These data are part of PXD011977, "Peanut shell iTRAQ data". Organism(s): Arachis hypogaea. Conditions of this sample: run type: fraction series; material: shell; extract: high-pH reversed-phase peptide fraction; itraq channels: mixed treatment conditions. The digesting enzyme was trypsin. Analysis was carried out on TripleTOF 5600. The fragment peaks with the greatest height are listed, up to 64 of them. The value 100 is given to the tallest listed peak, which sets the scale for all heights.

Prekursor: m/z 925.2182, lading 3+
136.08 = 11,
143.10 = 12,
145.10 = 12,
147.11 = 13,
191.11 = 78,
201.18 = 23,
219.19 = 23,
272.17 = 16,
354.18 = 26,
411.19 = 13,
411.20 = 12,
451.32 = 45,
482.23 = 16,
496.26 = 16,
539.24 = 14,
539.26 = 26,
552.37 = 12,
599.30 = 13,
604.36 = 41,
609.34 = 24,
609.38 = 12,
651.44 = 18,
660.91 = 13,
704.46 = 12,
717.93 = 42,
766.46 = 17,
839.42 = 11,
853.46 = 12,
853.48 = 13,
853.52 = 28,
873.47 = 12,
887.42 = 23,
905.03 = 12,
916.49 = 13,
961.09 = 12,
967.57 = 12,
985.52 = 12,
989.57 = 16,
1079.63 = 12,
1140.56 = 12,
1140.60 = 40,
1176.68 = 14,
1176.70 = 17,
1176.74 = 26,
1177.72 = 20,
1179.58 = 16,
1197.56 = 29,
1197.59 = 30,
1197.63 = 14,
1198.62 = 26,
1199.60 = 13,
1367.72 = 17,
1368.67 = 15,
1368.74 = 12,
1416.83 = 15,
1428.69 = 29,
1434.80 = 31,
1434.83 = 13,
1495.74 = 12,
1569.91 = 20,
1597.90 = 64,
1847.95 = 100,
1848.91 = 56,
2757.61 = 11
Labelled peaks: b10 at 1597.90 | y1 at 451.32 | b9^2 at 717.93 | b7^2 at 604.36 | a10 at 1569.91 | y3 at 651.44 | y8 at 1176.70 | y4 at 766.46 | b9-18 at 1416.83 | y5 at 853.48 | b9 at 1434.83 | b8^2 at 660.91 | y2 at 552.37 | b13^2 at 961.09 | Imm-Y at 136.08
Putative peptide: [iTRAQ8plex]-K[iTRAQ8plex]AGGLGDLNYPLISDVTK[iTRAQ8plex]
Chance of being right: 99%
Formula: C104[13C]21H209N30[15N]3O36
Calculated mass: 2772.6154 Da
Mass error: +6.3 ppm
Bond coverage: 9 of 17
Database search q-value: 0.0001
Species: Arachis hypogaea
Measured neutral mass: 2772.633 Da
Residues the ladder does not order: K1-D7, P11-I13